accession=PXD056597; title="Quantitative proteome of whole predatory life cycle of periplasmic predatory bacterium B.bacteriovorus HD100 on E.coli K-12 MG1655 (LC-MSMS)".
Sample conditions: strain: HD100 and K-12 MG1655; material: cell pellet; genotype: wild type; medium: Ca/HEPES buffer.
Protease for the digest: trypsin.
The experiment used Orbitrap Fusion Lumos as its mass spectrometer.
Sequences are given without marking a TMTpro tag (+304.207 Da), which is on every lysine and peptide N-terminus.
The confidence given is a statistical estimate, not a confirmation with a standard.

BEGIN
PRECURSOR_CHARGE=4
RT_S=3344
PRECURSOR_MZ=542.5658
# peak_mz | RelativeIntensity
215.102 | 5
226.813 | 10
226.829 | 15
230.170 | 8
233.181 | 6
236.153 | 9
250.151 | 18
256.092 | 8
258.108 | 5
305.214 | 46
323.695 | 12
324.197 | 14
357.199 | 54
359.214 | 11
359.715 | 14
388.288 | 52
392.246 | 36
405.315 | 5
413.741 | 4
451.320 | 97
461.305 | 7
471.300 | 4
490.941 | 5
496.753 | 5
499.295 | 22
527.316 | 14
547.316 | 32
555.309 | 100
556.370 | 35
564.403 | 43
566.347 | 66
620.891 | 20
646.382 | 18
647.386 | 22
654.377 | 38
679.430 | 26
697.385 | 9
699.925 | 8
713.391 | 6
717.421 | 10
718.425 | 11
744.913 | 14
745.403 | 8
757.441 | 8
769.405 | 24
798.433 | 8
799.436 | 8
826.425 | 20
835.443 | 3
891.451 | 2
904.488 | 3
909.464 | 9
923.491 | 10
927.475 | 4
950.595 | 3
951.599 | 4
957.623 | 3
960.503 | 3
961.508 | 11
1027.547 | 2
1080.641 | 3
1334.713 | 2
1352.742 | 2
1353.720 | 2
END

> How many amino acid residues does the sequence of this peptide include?
It contains 11 residues.

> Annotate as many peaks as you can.
int. VD 215.10
cleaved tag 305.21
b_1+ 392.25
y_1+ 451.32
a_2+ 527.32
b_2+ 555.31
y_4++ 556.37
y_2+ 566.35
y_5++ 620.89
b_3+ 654.38
y_3+ 679.43
y_7++ 699.93
b_8++ 744.91
y_8++ 757.44
b_4+ 769.41
a_5+ 798.43
b_5+ 826.43
b_6-H2O+ 909.46
b_6+ 927.48

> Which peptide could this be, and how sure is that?
SYVDGTEKLDK
Assignment confidence: 0.99
Apparently also in the isolation window: AGNVAADGVIK, 3+, precursor 541.66. Ions: b_3+ 547.32, y_2+ 564.40, b_4+ 646.38, b_5+ 717.42, b_8+ 960.50